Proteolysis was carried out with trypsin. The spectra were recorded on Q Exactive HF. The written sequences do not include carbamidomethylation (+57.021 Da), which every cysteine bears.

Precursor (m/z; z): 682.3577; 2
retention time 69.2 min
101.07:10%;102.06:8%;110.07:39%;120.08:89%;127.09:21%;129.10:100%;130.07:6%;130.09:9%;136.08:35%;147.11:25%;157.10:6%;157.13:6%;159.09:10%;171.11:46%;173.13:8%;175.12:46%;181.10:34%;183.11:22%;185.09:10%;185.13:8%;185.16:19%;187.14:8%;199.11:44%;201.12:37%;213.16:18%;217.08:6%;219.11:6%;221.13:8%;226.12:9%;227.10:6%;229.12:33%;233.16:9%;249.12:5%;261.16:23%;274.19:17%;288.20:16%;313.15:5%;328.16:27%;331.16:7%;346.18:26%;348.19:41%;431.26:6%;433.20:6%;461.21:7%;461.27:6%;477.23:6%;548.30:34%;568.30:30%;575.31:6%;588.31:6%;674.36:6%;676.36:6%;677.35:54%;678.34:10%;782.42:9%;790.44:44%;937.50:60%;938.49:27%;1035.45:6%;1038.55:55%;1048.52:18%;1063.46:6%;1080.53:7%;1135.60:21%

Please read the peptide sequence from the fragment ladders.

In neutral form, the 2+ precursor at m/z 682.3577 has a mass of 1362.701 Da.

y series, read from the C-terminus, starting from water plus a proton (19.018):
y1 147.11: +128.09 = K
y2 261.16: +114.05 = N
y3 348.19: +87.03 = S
y4 461.27: +113.08 = L/I
y5 548.30: +87.03 = S
y6 677.35: +129.05 = E
y7 790.44: +113.09 = L/I
y8 937.50: +147.06 = F
y9 1038.55: +101.05 = T
y10 1135.60: +97.05 = P
Interval from the last y ion to the full peptide (MH+): 228.11 = possibly D + L/I, or E + V, or M + P (order not shown)

So far the sequence reads [228.11 Da]PTFLESLSNK, with masses in place of the unread parts. Mass does not tell L from I, so L stands for either.

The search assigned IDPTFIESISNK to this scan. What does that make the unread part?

228.11 Da is ID, whose residues add up to 228.111.
Its calculated mass is 1362.703 Da, and the precursor gives 1362.701.

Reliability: secure, 99%
Matched peaks:
ion	m/z
y1	147.11
y2	261.16
y3	348.19
y4	461.27
y5	548.30
y6	677.35
y7	790.44
y8	937.50
y9	1038.55
y10	1135.60
y10²⁺	568.30
b2	229.12
y1-H2O	129.10
y1-NH3	130.09
y3-NH3	331.16
a2	201.12
int. PT-CO	171.11
int. PT-H2O	181.10
int. PT	199.11
int. ES	217.08
int. TF-CO	221.13
int. TF	249.12
int. PTF-H2O	328.16
int. PTF	346.18
int. DPTF	461.21
int. FIES	477.23
imm(E)	102.06
imm(F)	120.08